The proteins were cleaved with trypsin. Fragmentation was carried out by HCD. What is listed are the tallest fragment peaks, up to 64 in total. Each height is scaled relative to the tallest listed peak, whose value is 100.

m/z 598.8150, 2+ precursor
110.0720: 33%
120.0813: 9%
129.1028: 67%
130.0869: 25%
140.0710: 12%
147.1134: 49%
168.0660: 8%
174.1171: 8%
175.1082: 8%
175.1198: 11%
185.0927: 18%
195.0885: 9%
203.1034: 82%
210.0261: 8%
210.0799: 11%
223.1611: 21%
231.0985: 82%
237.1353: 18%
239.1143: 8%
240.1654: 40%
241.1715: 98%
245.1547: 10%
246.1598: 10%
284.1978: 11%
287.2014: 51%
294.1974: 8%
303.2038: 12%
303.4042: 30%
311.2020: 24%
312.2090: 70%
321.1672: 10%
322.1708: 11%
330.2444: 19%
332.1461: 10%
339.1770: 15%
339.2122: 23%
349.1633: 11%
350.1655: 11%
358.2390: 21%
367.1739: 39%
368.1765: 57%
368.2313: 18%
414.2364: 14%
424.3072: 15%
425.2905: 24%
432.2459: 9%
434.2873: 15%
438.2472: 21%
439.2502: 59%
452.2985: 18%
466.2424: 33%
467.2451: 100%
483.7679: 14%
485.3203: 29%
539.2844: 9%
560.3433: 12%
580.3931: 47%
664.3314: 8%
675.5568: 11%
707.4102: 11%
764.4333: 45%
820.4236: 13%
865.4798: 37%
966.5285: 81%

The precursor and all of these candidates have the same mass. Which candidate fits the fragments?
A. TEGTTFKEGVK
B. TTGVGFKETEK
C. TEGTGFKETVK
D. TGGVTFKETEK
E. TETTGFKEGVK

It is E, TETTGFKEGVK. Matched b and y ions by option: 8 for A, 3 for B, 4 for C, 2 for D and 11 for E.

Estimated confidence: confident, 99%
Annotated peaks: y1 147.11 | y3 303.20 | y4 432.25 | y5 560.34 | y6 707.41 | y7 764.43 | y8 865.48 | y9 966.53 | y9^2 483.77 | b2 231.10 | b3 332.15 | y1-H2O 129.10 | y1-NH3 130.09 | y4-H2O 414.24 | y10-H2O^2 539.28 | a2 203.10 | imm(F) 120.08